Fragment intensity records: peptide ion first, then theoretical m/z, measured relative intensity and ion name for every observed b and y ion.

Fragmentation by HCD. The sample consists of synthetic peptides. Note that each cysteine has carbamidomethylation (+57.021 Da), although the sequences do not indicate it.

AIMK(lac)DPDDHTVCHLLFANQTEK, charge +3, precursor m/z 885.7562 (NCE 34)
m=1200.637 i=22 = y10
m=1190.557 i=7 = b20^2+
m=1095.478 i=8 = b9
m=1063.578 i=32 = y9
m=950.494 i=89 = y8
m=906.939 i=17 = y15^2+
m=853.387 i=7 = b14^2+
m=837.410 i=86 = y7
m=690.342 i=49 = y6
m=631.312 i=10 = b5
m=619.305 i=39 = y5
m=600.822 i=7 = y10^2+
m=516.285 i=10 = b4
m=505.262 i=13 = y4
m=377.203 i=36 = y3
m=316.169 i=9 = b3
m=276.155 i=13 = y2
m=185.128 i=100 = b2
m=147.113 i=31 = y1

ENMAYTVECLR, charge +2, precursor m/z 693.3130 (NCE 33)
m=1142.533 i=25 = y9
m=1011.493 i=62 = y8
m=940.456 i=100 = y7
m=777.392 i=92 = y6
m=676.345 i=46 = y5
m=609.234 i=1 = b5
m=577.276 i=27 = y4
m=448.234 i=16 = y3
m=446.170 i=5 = b4
m=375.133 i=19 = b3
m=288.203 i=4 = y2
m=244.093 i=54 = b2
m=175.119 i=13 = y1

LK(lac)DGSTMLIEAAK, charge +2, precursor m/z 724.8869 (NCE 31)
m=1335.682 i=3 = y12
m=1231.624 i=11 = b11
m=1135.566 i=100 = y11
m=1020.539 i=46 = y10
m=963.518 i=7 = y9
m=918.460 i=6 = b8
m=876.486 i=12 = y8
m=805.376 i=1 = b7
m=775.438 i=17 = y7
m=668.345 i=30 = y12^2+
m=644.398 i=11 = y6
m=531.314 i=15 = y5
m=429.234 i=20 = b3
m=418.230 i=23 = y4
m=314.207 i=36 = b2
m=289.187 i=17 = y3
m=218.150 i=32 = y2
m=147.113 i=52 = y1

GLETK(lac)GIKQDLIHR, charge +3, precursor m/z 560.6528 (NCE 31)
m=1279.748 i=1 = y10
m=1255.689 i=1 = b11
m=1142.605 i=2 = b10
m=1079.632 i=12 = y9
m=1022.611 i=1 = y8
m=909.526 i=12 = y7
m=899.520 i=1 = b8
m=811.965 i=1 = y13^2+
m=781.432 i=23 = y6
m=755.423 i=100 = y12^2+
m=753.420 i=2 = b13^2+
m=690.902 i=71 = y11^2+
m=658.341 i=12 = b6
m=653.373 i=25 = y5
m=640.378 i=42 = y10^2+
m=601.319 i=2 = b5
m=571.806 i=3 = b10^2+
m=540.320 i=26 = y9^2+
m=538.346 i=23 = y4
m=514.293 i=1 = b9^2+
m=511.809 i=1 = y8^2+
m=455.267 i=23 = y7^2+
m=425.262 i=18 = y3
m=401.203 i=2 = b4
m=391.219 i=2 = y6^2+
m=312.178 i=30 = y2
m=300.155 i=26 = b3
m=269.677 i=1 = y4^2+
m=213.135 i=2 = y3^2+
m=175.119 i=43 = y1
m=171.113 i=81 = b2
m=156.593 i=3 = y2^2+

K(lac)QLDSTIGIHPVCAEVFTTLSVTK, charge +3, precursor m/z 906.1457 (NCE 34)
m=1165.621 i=9 = b10
m=1124.620 i=9 = y10
m=995.577 i=11 = y9
m=896.509 i=10 = y8
m=749.440 i=8 = y7
m=648.393 i=5 = y6
m=557.293 i=14 = b4
m=547.345 i=9 = y5
m=442.266 i=26 = b3
m=434.261 i=23 = y4
m=347.229 i=16 = y3
m=329.182 i=100 = b2
m=248.160 i=31 = y2
m=147.113 i=19 = y1